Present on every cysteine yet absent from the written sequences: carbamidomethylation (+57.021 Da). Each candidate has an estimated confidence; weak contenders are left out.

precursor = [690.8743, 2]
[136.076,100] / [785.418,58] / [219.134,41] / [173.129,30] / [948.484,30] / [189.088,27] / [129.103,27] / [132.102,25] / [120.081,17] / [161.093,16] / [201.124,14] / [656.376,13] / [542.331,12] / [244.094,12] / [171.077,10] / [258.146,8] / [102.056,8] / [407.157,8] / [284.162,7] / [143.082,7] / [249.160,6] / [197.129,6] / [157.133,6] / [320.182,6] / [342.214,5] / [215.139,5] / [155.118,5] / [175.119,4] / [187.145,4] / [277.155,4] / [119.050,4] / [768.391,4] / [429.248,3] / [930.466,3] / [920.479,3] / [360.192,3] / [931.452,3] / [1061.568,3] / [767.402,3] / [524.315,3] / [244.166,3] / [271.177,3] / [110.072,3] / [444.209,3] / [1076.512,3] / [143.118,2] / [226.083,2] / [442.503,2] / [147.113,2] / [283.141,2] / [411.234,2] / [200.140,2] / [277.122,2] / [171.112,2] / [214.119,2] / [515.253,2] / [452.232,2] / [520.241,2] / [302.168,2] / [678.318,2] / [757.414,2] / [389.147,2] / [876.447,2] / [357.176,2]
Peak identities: {"Imm-E": 102.056, "y1": 132.102, "Imm-Y": 136.076, "AA internal": 143.082, "TS-CO internal": 161.093, "TS-H2O internal": 171.077, "LT-CO internal": 187.145, "TS internal": 189.088, "LT-H2O internal": 197.129, "b2": 200.140, "y2-H2O": 201.124, "AAA internal": 214.119, "LT internal": 215.139, "y2": 219.134, "NE-H2O internal": 226.083, "NE internal": 244.094, "YL-CO internal": 249.160, "b3": 271.177, "YL internal": 277.155, "y3": 320.182, "b4": 342.214, "INE internal": 357.176, "NEY-H2O internal": 389.147, "NEY internal": 407.157, "b5-H2O": 411.234, "b5": 429.248, "SINE internal": 444.209, "INEY internal": 520.241, "b6-H2O": 524.315, "b6": 542.331, "b7": 656.376, "b8-H2O": 767.402, "b8-NH3": 768.391, "b8": 785.418, "b9-H2O": 930.466, "b9-NH3": 931.452, "b9": 948.484, "b10": 1061.568}
Peptide: KAAASINEYLTSI
Assignment confidence: confident
Mods: none
Formula: C61H101N15O21
Calculated mass: 1379.7296 Da
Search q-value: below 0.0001
Protein match: NADPH-dependent glutamate synthase (sudA, A0A0B7GTF1)
Residues: 488-500
Observed mass: 1379.734 Da
Order not fixed by the main ion series: K1-A2

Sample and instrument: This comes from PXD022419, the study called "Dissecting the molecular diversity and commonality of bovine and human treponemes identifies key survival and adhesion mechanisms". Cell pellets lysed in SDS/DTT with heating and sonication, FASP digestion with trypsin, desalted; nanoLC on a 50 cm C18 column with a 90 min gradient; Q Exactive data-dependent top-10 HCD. Experimental condition: material: cell pellet. Proteolysis: trypsin. These spectra were measured on Q Exactive.